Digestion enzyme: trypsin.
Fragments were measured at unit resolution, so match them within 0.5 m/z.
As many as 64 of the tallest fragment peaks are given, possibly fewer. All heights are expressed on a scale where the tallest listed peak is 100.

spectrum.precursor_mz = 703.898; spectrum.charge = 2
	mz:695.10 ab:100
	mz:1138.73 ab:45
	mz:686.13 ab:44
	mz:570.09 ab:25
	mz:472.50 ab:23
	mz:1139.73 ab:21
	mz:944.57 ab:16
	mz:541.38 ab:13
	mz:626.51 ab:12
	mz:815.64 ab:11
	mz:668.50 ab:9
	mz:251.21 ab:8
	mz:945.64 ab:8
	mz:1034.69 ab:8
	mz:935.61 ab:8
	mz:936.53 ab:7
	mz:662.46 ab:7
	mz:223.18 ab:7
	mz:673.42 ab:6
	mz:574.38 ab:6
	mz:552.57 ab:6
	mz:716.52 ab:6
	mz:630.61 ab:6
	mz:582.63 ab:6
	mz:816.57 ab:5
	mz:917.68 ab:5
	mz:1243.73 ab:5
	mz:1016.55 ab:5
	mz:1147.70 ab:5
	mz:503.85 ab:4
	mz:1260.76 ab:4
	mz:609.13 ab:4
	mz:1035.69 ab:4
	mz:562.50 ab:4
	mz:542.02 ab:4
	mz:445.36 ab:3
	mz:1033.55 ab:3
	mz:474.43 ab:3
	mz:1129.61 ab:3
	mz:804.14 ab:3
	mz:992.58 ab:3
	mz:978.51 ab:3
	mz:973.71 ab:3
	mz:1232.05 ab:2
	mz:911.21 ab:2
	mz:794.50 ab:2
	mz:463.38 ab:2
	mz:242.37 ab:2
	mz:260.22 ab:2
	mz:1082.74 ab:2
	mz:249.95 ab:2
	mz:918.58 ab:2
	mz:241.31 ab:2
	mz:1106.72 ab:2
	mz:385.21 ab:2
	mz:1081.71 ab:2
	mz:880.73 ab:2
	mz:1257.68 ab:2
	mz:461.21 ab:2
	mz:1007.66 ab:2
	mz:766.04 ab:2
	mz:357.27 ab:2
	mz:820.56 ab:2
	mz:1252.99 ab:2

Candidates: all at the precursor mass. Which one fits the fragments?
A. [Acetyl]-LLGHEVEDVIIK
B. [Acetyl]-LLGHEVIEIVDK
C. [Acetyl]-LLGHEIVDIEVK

A
Matching the b and y ions to the spectrum gives 18 for A, 14 for B and 12 for C.

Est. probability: 85%
Labelled peaks:
241.31 a2
242.37 y2-H2O
251.21 b2-H2O
260.22 y2
445.36 b4-H2O
463.38 b4
472.50 y4
541.38 y9²⁺
570.09 y10²⁺
574.38 b5-H2O
626.51 y11²⁺
673.42 b6-H2O
695.10 prec-H2O²⁺
716.52 y6
815.64 y7
816.57 y7 M+1
820.56 b7
917.68 b8-H2O
918.58 b8-H2O M+1
935.61 b8
944.57 y8
945.64 y8 M+1
1016.55 b9-H2O
1034.69 b9
1035.69 b9 M+1
1081.71 y9
1138.73 y10
1139.73 y10 M+1
1147.70 b10
1260.76 b11